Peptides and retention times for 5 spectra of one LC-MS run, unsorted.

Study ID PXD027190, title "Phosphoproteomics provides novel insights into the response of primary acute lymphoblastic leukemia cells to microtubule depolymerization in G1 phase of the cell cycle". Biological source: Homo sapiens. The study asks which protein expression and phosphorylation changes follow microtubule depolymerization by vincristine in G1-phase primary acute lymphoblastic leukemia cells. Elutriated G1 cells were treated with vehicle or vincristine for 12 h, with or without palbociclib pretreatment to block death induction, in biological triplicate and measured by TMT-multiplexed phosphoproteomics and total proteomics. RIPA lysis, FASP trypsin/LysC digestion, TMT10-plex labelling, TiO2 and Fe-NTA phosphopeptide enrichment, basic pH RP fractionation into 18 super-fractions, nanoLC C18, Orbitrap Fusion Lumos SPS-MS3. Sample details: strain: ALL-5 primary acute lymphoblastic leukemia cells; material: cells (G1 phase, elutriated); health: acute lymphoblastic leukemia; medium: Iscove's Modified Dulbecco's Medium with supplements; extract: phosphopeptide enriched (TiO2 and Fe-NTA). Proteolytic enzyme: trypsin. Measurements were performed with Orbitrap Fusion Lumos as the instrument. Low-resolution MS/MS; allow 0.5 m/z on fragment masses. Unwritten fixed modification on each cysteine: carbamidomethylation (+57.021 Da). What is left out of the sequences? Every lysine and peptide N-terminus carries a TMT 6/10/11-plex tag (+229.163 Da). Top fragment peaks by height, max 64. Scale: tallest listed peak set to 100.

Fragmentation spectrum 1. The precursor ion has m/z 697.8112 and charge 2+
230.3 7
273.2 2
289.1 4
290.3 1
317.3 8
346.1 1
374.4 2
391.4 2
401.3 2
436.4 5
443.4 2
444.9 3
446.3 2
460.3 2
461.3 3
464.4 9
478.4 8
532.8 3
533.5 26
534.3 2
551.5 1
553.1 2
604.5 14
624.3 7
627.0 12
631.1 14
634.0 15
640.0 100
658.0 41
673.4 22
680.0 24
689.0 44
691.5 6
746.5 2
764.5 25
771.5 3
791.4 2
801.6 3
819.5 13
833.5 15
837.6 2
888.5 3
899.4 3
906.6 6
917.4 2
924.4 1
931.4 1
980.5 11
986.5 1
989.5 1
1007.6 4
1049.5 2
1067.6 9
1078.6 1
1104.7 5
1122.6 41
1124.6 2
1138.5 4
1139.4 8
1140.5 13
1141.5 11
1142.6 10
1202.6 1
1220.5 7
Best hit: SFS(+79.97)ASQSTDR, 0.85 / SFSAS(+79.97)QSTDR, 0.10
The site of the modification is ambiguous.
Explained peaks, taking the likeliest candidate:
ion	m/z
y3	391.4
y4	478.4
y7	764.5
b1	317.3
b2	464.4
b6	917.4
b9	1220.5
y2-NH3	273.2
y4-NH3	461.3
y7-H2O	746.5
y8-H3PO4	833.5
y9-H3PO4	980.5
b2-H2O	446.3
b3-H3PO4	533.5
b4-H3PO4	604.5
b5-H3PO4	691.5
b5-H2O	771.5
b6-H3PO4	819.5
b6-H2O	899.4
b7-H3PO4	906.6
b7-H2O	986.5
b8-H3PO4	1007.6
b9-H3PO4	1122.6
b9-H2O	1202.6
a2	436.4
parent-H2O(2+)	689.0
b3-H3PO4 isotope	534.3
Recorded at 16.5 min

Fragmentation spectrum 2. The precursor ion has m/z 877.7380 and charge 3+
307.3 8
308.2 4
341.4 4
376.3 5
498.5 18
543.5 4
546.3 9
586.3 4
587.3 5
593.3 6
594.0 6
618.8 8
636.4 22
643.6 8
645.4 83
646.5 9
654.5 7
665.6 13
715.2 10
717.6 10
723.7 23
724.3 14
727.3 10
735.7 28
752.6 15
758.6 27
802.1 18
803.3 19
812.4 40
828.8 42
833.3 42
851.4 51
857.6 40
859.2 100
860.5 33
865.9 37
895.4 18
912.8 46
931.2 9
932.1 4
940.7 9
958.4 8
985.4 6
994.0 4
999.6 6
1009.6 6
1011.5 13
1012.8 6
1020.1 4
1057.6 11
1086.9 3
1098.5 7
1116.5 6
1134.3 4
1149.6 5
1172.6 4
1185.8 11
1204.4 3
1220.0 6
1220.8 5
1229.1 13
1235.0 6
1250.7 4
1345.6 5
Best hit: QTSVPDQMDNTSSVCSS(+79.97)PLIR, 0.90 / QTSVPDQMDNTSSVCS(+79.97)SPLIR, 0.05
The site of the modification is ambiguous.
Explained peaks, taking the likeliest candidate:
ion	m/z
y4	498.5
y5	665.6
y6	752.6
y7	912.8
y8	1011.5
y10	1185.8
y10(2+)	593.3
y17(2+)	994.0
b3	546.3
b4	645.4
b6	857.6
b10	1345.6
b11(2+)	724.3
b14(2+)	860.5
b15(2+)	940.7
b19(2+)	1172.6
b20(2+)	1229.1
y6-H3PO4	654.5
y7-NH3	895.4
b11-H2O(2+)	715.2
b13-H2O(2+)	802.1
y13(2+) or b12-H2O(2+)	758.6
b4 isotope	646.5
Recorded at 27.1 min

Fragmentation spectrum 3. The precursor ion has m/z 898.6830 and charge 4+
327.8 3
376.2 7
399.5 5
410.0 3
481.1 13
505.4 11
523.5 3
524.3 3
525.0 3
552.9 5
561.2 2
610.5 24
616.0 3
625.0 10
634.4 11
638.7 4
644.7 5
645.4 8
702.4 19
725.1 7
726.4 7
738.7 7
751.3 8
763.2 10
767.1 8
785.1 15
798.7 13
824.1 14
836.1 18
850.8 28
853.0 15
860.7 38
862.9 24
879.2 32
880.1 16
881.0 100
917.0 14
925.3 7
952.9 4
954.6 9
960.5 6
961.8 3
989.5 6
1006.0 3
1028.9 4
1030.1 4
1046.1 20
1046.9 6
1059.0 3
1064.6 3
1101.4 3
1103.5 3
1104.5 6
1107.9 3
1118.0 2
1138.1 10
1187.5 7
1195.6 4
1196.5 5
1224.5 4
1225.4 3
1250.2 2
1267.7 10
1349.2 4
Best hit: RGLVAAYSGDS(+79.97)DNEEELVERLESEEEK, 0.99
Explained peaks:
ion	m/z
y1	376.2
y2	505.4
y3	634.4
y4	763.2
y8(2+)	625.0
y15(2+)	1046.1
b5	726.4
b6(2+)	399.5
b7	960.5
b7(2+)	481.1
b9(2+)	552.9
b10(2+)	610.5
y17-H3PO4(2+)	1138.1
y18-H3PO4(2+)	1195.6
y20-H3PO4(2+)	1267.7
y21-H3PO4(2+)	1349.2
b12-H3PO4(2+)	702.4
b14-H3PO4(2+)	824.1
b16-H3PO4(2+)	952.9
Recorded at 33.4 min

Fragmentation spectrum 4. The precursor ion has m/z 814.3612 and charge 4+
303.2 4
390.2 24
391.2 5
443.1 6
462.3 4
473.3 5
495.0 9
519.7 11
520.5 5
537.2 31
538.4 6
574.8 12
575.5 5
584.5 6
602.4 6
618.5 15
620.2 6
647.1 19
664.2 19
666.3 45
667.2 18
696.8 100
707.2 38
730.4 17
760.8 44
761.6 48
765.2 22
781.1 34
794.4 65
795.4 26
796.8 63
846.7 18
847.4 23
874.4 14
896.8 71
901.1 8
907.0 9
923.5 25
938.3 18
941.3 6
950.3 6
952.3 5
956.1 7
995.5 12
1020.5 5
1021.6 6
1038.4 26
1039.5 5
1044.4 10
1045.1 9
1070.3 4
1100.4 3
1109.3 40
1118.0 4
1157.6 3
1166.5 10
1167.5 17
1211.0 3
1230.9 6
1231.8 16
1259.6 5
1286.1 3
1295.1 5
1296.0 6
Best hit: KLSSNCSGVEGDVT(+79.97)DEDEGAEM(+15.99)SQR, 0.99
Explained peaks:
ion	m/z
y2	303.2
y3	390.2
y4	537.2
y5	666.3
y7	794.4
y8(2+)	462.3
y9	1038.4
y9(2+)	519.7
y10	1167.5
b5(2+)	495.0
b6(2+)	574.8
b7(2+)	618.5
b8(2+)	647.1
b10(2+)	760.8
b12(2+)	847.4
b13(2+)	896.8
b15(2+)	1044.4
b16(2+)	1109.3
b17(2+)	1166.5
b19(2+)	1259.6
b20(2+)	1295.1
y9-H2O	1020.5
b14-H3PO4(2+)	938.3
b15-H3PO4(2+)	995.5
b17-H2O(2+)	1157.6
y8 or y16-H2O(2+)	923.5
y3 isotope	391.2
y4 isotope	538.4
y5 isotope	667.2
y7 isotope	795.4
y9 isotope	1039.5
Recorded at 20.2 min

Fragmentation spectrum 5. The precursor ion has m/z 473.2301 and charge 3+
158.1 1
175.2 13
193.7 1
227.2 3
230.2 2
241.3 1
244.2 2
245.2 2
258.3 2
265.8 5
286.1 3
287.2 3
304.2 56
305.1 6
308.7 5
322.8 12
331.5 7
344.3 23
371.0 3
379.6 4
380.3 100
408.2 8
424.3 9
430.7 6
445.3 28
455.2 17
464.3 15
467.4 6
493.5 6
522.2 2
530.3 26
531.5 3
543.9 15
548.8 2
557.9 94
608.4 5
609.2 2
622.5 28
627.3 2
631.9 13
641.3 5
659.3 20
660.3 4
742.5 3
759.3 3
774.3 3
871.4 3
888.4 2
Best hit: REEDEPEER, 0.99
Explained peaks:
ion	m/z
y1	175.2
y2	304.2
y4	530.3
y4(2+)	265.8
y5	659.3
y6	774.3
b2(2+)	258.3
b3(2+)	322.8
b4	759.3
b4(2+)	380.3
b5	888.4
b6(2+)	493.5
b7(2+)	557.9
b8(2+)	622.5
y2-H2O	286.1
y2-NH3	287.2
y5-H2O	641.3
b3-NH3	627.3
parent-H2O(3+)	467.4
y4 isotope	531.5
y5 isotope	660.3
Recorded at 10.1 min